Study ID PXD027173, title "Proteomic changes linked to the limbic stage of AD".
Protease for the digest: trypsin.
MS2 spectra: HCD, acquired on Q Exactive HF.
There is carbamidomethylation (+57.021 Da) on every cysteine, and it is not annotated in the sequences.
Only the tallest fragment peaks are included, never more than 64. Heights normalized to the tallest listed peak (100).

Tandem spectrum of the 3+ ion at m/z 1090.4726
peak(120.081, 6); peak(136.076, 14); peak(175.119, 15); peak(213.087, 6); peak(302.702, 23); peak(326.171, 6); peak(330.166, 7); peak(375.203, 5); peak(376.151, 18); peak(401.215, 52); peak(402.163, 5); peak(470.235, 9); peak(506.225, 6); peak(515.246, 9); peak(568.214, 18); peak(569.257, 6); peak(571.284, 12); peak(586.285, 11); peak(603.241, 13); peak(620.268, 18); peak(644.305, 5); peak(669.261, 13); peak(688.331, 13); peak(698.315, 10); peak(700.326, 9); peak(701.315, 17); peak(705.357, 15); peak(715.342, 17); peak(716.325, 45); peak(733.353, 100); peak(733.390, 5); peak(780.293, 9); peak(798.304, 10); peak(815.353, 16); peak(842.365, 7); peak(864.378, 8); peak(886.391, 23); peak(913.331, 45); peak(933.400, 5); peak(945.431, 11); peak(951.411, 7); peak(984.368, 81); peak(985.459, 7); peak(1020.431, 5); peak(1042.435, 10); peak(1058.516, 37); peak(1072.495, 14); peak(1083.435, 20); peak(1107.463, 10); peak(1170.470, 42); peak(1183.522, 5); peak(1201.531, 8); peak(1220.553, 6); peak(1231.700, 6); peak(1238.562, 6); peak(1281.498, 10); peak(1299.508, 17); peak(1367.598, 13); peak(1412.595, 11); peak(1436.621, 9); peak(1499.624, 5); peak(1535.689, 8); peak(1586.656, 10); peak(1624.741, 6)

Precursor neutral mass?
Mass (neutral) 3268.396 Da, computed as (m/z − 1.00728) × 3.

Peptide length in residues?
It has 29 residues.

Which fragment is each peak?
120.081 (F immonium) | 136.076 (Y immonium) | 175.119 (y1) | 213.087 (int(PD)) | 326.171 (int(IPD)) | 330.166 (int(SLE)) | 376.151 (int(PYD)) | 401.215 (y3) | 402.163 (int(SAEN)) | 470.235 (y4-98) | 506.225 (b5) | 568.214 (y4) | 571.284 (y5-98) | 586.285 (int(PDLPY)) | 603.241 (b6-17) | 620.268 (b6) | 669.261 (y5) | 700.326 (y6-98) | 701.315 (int(PDLPYD)) | 705.357 (a7) | 715.342 (b7-18) | 716.325 (b7-17) | 733.353 (b7) | 780.293 (y6-18) | 798.304 (y6) | 815.353 (y7-98) | 886.391 (y8-98) | 913.331 (y7) | 945.431 (b9) | 984.368 (y8) | 985.459 (y9-98) | 1058.516 (b10) | 1072.495 (y10-98) | 1083.435 (y9) | 1170.470 (y10) | 1201.531 (y11-98) | 1281.498 (y11-18) | 1299.508 (y11) | 1412.595 (y12) | 1499.624 (y13) | 1586.656 (y14)

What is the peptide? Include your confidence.
FASAENIPDLPYDYSSSLESVADETS(ph)PER
Certainty: very strong, 99%
Competing matches: none

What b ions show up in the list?
b5, b6, b7, b9 and b10.